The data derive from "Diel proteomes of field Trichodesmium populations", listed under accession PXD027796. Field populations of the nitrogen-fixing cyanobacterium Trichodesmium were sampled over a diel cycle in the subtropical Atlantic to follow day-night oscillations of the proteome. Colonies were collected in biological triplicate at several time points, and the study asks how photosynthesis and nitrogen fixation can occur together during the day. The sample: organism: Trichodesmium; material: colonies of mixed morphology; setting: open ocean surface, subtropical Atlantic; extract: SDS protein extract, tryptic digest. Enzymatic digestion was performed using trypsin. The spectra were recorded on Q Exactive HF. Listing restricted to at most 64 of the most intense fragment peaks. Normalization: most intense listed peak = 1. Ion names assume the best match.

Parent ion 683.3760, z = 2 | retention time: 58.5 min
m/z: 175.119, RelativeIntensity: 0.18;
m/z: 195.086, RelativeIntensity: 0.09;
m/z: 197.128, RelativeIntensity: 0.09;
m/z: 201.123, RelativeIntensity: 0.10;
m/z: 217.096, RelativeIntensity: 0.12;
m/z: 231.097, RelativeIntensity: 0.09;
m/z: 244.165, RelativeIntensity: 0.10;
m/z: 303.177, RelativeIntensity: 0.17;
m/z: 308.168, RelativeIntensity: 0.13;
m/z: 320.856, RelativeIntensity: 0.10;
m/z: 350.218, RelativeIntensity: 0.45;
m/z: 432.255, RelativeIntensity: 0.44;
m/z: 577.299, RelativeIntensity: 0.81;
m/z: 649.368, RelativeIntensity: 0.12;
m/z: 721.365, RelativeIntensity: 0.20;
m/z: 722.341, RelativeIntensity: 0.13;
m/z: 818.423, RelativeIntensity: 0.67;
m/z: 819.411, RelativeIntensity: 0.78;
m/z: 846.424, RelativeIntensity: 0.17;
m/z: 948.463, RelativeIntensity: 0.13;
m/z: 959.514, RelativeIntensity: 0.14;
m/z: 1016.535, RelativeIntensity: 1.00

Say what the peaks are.
175.119 -> y1, 432.255 -> y3, 846.424 -> y7, 959.514 -> y8, 1016.535 -> y9, 577.299 -> y10++, 350.218 -> b3, 649.368 -> b6, 195.086 -> int. HG, 308.168 -> int. LHG

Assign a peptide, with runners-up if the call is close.
1. VLHGLEVADKER - near certain, 99%

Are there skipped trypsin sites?
1, C-terminal to K10.